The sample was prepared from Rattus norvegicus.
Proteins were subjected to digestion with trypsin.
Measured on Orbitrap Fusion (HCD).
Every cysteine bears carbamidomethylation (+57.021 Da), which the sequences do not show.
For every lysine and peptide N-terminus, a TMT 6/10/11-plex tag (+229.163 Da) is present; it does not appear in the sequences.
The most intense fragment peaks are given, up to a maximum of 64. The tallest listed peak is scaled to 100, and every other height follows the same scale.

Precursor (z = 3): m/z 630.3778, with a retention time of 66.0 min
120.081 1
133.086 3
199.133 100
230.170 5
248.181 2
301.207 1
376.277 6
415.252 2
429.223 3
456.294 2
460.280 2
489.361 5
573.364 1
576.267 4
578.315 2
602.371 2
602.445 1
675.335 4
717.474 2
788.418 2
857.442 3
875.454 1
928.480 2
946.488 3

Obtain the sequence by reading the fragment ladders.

Precursor: m/z 630.3778; charge: 3+; neutral mass: 1888.112 Da.

y series, C-terminal residue first, counted from water plus a proton (19.018):
y1 376.277: +357.259 = K(+229.16)
y2 489.361: +113.084 = L/I
y3 602.445: +113.084 = L/I
y4 717.474: +115.029 = D
Interval from the last y ion to the full peptide (MH+): 1171.64 = a gap, left open

From a start of one proton (1.007), the b ions read from the N-terminal end:
b? 576.267: +575.260 = perhaps C(+57.02) + W, after taking off the terminal +229.16 (order unknown)
b? 675.335: +99.068 = V
b? 788.418: +113.083 = L/I
b? 875.454: +87.036 = S
b? 946.488: +71.034 = A

The complement of y 717.474 lies 226.16 from b 946.488: possibly L/I + L/I

So far the sequence reads [gap 575.260]VLSA[gap 226.16]DLLK, with masses in place of the unread parts. Mass does not tell L from I, so L stands for either.

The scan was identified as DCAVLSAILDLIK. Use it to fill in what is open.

575.260 = (+229.16)-DC(+57.02)A (calculated 575.258)
226.16 = IL (calculated 226.168)
The whole peptide comes to 1888.111 Da, against 1888.112 measured.

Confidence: firm
Fragment matches: intact tag = 230.17, y1 = 376.28, y2 = 489.36, b3 = 576.27, y3 = 602.45, b4 = 675.34, y4 = 717.47, b5 = 788.42, b6-H2O = 857.44, b6 = 875.45, b7-H2O = 928.48, b7 = 946.49